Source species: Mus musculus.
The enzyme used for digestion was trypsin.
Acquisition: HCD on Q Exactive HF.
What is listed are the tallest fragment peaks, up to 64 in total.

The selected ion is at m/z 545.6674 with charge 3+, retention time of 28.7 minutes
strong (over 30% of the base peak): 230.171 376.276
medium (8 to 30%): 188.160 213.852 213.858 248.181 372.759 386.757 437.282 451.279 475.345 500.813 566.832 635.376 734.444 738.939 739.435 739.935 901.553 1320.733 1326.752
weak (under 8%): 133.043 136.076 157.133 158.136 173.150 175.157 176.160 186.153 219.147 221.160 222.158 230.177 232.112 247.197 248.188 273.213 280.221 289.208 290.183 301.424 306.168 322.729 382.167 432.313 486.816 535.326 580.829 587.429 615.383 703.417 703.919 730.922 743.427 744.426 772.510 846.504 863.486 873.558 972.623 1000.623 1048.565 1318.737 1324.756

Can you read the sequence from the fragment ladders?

A neutral mass of 1633.980 Da follows from the precursor at m/z 545.6674 with charge 3+.

In the y series, reading runs from the C-terminus and begins at water plus a proton (19.018):
y1 376.276: +357.258 = K(+229.16)
y2 475.345: +99.069 = V
y3 635.376: +160.031 = C(+57.02)
y4 734.444: +99.068 = V
y5 863.486: +129.042 = E
y7 1048.565: +185.079 = a gap consistent with A + N, or G + Q
Whole peptide (MH+) minus the last y ion: 586.42 = K(+229.16) with the terminal +229.16

Starting from a proton (1.007), the b series reads from the N-terminus:
b1 587.429: +586.422 = K(+229.16) with the terminal +229.16
b3 772.510: +185.081 = a gap consistent with A + N, or G + Q
b4 901.553: +129.043 = E
b5 1000.623: +99.070 = V
Taking water and the last b ion from MH+ leaves 616.35 = residues left unassigned

That gives [TMT6plex]-K[TMT6plex][gap 185.081]EVC[Carbamidomethyl]VK[TMT6plex]; these steps do not settle the rest.

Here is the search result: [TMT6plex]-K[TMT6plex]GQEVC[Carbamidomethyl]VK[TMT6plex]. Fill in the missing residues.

- GQ: calculated 185.080, observed 185.081
Peptide mass: 1633.979 Da (calculated).

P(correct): 99%
Peak labels: 230.171 [tag ion], 376.276 [y1], 635.376 [y3], 451.279 [b4++], 475.345 [y2], 901.553 [b4], 386.757 [b3++], 500.813 [b5++], 734.444 [y4], 873.558 [a4], 1048.565 [y7], 580.829 [b6++], 772.510 [b3], 587.429 [b1], 972.623 [a5], 322.729 [b2++], 863.486 [y5], 1000.623 [b5], 133.043 [imm C(cam)]